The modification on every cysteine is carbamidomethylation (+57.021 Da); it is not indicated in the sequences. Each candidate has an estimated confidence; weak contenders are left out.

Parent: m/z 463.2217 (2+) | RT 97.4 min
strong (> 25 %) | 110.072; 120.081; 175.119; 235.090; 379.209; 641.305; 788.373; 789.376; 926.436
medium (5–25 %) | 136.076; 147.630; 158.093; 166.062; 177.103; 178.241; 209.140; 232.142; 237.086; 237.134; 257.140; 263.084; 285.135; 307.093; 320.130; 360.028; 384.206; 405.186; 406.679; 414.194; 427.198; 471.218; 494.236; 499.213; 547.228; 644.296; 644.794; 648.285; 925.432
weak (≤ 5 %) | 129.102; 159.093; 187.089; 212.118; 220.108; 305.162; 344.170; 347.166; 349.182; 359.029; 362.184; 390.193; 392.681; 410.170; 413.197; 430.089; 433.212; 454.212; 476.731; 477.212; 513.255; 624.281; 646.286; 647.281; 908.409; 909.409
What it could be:
- HFFDGFR | 0.99
Modified residues: none
Chemical formula: C45H56N12O10
Monoisotopic mass: 924.4242 Da
Precursor mass error: +5.0 ppm
Cleavages seen: 5 of 6
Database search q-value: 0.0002
Peptide ends: one end was not made by the enzyme
Fragment ions:
m/z 175.119: y1
m/z 379.209: y3
m/z 494.236: y4
m/z 641.305: y5
m/z 788.373: y6
m/z 285.135: b2
m/z 547.228: b4
m/z 158.093: y1-NH3
m/z 305.162: y2-NH3
m/z 362.184: y3-NH3
m/z 477.212: y4-NH3
m/z 624.281: y5-NH3
m/z 414.194: b3-H2O
m/z 257.140: a2
m/z 454.212: parent-H2O^2
m/z 925.432: parent
m/z 410.170: internal FFD
m/z 110.072: immonium H
m/z 120.081: immonium F

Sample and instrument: The sample derives from Moorella thermoacetica ATCC 39073. The sample: strain: ATCC 39073. The proteins had been digested by trypsin. Instrument = Orbitrap Fusion Lumos; fragmentation = HCD.